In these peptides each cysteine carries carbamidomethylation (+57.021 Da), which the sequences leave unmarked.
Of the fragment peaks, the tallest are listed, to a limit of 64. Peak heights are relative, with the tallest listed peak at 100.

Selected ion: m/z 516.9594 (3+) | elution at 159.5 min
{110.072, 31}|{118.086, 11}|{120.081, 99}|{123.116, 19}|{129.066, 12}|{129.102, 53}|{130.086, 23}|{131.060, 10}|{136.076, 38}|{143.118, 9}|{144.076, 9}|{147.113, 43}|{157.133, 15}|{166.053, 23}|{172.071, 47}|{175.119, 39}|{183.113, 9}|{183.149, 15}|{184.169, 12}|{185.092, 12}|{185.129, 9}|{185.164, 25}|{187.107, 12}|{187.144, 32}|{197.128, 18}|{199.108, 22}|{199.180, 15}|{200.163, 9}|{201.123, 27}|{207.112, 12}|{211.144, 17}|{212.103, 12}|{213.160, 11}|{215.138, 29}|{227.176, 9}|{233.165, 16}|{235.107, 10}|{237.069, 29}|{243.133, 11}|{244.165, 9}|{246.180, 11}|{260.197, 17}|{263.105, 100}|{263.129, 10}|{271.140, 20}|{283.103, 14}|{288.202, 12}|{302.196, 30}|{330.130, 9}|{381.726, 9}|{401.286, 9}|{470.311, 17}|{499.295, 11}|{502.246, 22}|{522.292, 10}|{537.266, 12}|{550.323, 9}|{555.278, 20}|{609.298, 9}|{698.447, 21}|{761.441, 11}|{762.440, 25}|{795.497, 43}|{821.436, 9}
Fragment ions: y1-H2O at 129.102, y1-NH3 at 130.086, y1 at 147.113, y2 at 246.180, b5-H2O at 537.266, b5 at 555.278, y6 at 698.447, y7 at 795.497
Best match: QESPLAQPPLLEVK (good, 90%)
Mods: none | Molecular formula: C70H117N17O22 | Mass error: +0.3 ppm | Backbone bonds with an ion: 5 of 13 | Protein match: Microtubule-associated protein (map4l, E7FBI2) | Taxon: Danio rerio | Stretches of unproven order: Q1-L5, A6-Q7, P9-E12

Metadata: The biological source of the sample is Danio rerio. Conditions of this sample: material: whole brain homogenate. Peptides were generated by digestion with trypsin. The data come from Q Exactive.